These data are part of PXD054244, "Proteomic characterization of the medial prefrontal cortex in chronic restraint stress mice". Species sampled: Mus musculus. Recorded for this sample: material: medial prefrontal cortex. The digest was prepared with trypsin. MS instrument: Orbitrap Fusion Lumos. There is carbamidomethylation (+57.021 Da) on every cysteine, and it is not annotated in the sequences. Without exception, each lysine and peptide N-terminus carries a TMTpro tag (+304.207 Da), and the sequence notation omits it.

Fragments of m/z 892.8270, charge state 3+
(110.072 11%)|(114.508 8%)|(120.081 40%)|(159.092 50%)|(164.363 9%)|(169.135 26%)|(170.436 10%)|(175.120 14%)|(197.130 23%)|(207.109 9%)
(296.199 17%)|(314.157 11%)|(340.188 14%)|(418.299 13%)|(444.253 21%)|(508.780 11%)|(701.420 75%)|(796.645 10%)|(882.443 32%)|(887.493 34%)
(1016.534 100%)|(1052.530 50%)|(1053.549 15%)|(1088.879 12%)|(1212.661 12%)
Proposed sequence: LGPEWEPVVLSLGLSQTDIYR (90%)
PTMs: only the fixed ones | Molecular formula: C117[13C]7H195N27[15N]2O36 | Backbone bonds with an ion: 8 of 20 | Protein: Death domain-containing protein CRADD (Cradd, O88843) | Protein positions: 127-147 | Residues whose order the peaks leave open: G2-E4, P7-V8, V9-L12, G13-L14, S15-Y20
Identified fragments: y1 = 175.120; y7 = 882.443; y9 = 1052.530; b1 = 418.299; b4 = 701.420; b5 = 887.493; b6 = 1016.534; b8 = 1212.661; int(PV-CO) = 169.135; int(PV) = 197.130; int(PVV) = 296.199; Imm-W = 159.092